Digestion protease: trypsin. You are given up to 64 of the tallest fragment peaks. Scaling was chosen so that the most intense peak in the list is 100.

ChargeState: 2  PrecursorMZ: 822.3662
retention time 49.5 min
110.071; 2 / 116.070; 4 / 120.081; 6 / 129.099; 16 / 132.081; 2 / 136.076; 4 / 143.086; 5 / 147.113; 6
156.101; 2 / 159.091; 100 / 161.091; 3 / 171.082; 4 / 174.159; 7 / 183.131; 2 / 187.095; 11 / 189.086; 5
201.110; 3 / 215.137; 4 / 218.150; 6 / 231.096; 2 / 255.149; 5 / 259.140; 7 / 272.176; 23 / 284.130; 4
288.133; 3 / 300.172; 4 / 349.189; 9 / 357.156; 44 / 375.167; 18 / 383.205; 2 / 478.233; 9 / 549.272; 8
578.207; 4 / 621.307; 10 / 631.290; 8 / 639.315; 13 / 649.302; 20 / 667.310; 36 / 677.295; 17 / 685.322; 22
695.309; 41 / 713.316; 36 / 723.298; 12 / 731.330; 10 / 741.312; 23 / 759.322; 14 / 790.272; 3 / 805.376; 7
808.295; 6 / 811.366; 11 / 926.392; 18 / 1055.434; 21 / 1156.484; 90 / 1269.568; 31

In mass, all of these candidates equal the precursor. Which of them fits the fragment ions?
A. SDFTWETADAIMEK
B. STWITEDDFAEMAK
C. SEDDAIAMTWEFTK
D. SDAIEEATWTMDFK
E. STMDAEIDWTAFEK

Candidate B.

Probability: 99%
What each peak is: 120.08 = immonium F, 147.11 = y1, 159.09 = immonium W, 161.09 = a2, 189.09 = b2, 215.14 = internal-IT, 218.15 = y2, 231.10 = internal-TE, 272.18 = internal-WI-CO, 288.13 = internal-TW, 300.17 = internal-WI, 349.19 = y3, 357.16 = b3-H2O, 375.17 = b3, 478.23 = y4, 549.27 = y5, 811.37 = y7, 926.39 = y8, 1055.43 = y9, 1156.48 = y10, 1269.57 = y11